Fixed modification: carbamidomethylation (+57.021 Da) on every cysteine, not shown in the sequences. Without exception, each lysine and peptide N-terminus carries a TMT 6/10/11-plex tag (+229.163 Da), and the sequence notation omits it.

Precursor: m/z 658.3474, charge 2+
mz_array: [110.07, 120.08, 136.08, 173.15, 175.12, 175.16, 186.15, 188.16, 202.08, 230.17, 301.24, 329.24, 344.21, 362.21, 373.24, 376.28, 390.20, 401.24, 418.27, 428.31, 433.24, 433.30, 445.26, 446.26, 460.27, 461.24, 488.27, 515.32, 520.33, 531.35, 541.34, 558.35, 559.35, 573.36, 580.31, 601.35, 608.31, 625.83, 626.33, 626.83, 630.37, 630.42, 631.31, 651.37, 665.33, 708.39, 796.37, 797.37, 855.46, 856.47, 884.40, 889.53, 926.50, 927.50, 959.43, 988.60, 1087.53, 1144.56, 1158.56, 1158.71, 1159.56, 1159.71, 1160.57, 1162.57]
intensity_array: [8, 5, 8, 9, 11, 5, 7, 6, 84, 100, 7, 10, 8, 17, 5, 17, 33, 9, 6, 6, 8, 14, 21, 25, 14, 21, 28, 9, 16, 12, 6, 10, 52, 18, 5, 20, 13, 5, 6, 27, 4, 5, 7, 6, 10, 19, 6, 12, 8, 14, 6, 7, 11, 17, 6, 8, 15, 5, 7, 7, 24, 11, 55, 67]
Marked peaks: 230.17: cleaved tag, 390.20: b1, 461.24: b2, 708.39: y5, 362.21: a1, 376.28: y1, 520.33: y3, 433.30: y2, 608.31: b3, 926.50: y7, 665.33: b4, 433.24: a2, 855.46: y6, 796.37: b5, 651.37: y4, 120.08: F immonium, 580.31: a3
Assignment: CAFGMSGK (0.99)
Mods: only the fixed ones
Molecular formula: C51[13C]8H96N12[15N]2O15S2
Theoretical neutral mass: 1314.6830 Da
Precursor error: -2.1 ppm
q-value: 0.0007
Order not fixed by the main ion series: none

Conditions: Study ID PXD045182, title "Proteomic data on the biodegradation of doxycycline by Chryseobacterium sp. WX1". The sample comes from Chryseobacterium sp. P567. Conditions of this sample: strain: WX1; material: cells; time: 24 h; medium: doxycycline degradation medium. enzyme=trypsin. Acquired on Orbitrap Exploris 480 with HCD.